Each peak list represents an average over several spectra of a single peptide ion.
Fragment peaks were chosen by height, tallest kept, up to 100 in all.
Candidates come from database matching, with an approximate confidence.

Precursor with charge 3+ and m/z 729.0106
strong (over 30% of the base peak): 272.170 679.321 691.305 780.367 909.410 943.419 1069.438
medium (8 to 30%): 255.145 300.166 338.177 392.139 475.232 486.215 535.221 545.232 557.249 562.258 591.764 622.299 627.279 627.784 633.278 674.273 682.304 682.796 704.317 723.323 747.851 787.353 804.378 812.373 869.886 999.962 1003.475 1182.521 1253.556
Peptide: WIFDELQAIC(cam)ETGFHYR - confident, 99%
Mods: carbamidomethylation on C10
Elemental formula: C101H141N25O28S
Matched intensity: 87%
Bonds covered: 15 of 16
Order taken from the database: Y16-R17
Peak labels:
y15++: 943.419
a2+: 272.170
y8+: 1069.438
y7+: 909.410
y6+: 780.367
b5+: 691.305
y5+: 679.321
y9+: 1182.521
y14++: 869.886
b2+: 300.166
internal FDE: 392.139
y12++: 747.851
y16++: 999.962
y10+: 1253.556
y3+: 475.232
y10++ iso1: 627.784
b6+: 804.378
prec-NH3+++: 723.323
y10++: 627.279
y8++: 535.221
y13++: 812.373
y11-NH3++: 682.796
y9++: 591.764
y4+: 622.299
b8+: 1003.475
y2+: 338.177
b4+: 562.258
y11-H2O++: 682.304
internal DELQ: 486.215

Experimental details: organism=Zea mays. Fragmented by CID.